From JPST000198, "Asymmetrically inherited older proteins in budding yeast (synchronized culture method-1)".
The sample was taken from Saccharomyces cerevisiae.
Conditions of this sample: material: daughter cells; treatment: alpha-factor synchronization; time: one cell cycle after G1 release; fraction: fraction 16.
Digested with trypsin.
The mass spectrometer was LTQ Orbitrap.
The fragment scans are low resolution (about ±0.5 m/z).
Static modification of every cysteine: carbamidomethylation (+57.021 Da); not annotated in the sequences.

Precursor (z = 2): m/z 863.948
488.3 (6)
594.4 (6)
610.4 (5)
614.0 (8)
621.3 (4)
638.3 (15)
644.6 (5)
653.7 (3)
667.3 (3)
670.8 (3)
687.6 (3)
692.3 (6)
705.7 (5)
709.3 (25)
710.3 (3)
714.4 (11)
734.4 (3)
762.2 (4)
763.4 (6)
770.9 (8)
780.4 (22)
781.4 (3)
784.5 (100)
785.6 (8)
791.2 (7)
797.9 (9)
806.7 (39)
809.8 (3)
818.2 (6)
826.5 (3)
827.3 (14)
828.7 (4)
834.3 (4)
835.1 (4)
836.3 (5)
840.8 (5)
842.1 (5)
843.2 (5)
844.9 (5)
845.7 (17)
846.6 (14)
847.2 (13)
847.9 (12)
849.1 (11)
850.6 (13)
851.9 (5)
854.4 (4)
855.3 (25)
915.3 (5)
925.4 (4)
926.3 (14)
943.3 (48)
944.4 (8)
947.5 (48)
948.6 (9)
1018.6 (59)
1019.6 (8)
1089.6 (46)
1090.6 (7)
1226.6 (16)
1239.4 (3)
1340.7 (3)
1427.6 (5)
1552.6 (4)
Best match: DAISNHAAYPQASLIR (99%)
Modifications: none
Elemental formula: C75H119N23O24
Theoretical neutral mass: 1725.8798 Da
Backbone bonds with an ion: 10 of 15
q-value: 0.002
Protein's organism: Saccharomyces cerevisiae
Measured neutral mass: 1725.881 Da
Residues the ladder does not order: P10-A12, S13-R16
Annotation:
y4: 488.3
a6: 610.4
y11++: 614.0
b6-NH3: 621.3
b6: 638.3
y12++: 670.8
b7-NH3: 692.3
b7: 709.3
b7 isotope: 710.3
y13++: 714.4
b8-NH3: 763.4
y14++: 770.9
b8: 780.4
b8 isotope: 781.4
y7: 784.5
y7 isotope: 785.6
y15++: 806.7
precursor-H2O++: 855.3
b9-H2O: 925.4
b9-NH3: 926.3
b9: 943.3
b9 isotope: 944.4
y8: 947.5
y8 isotope: 948.6
y9: 1018.6
y9 isotope: 1019.6
y10: 1089.6
y10 isotope: 1090.6
y11: 1226.6
y12: 1340.7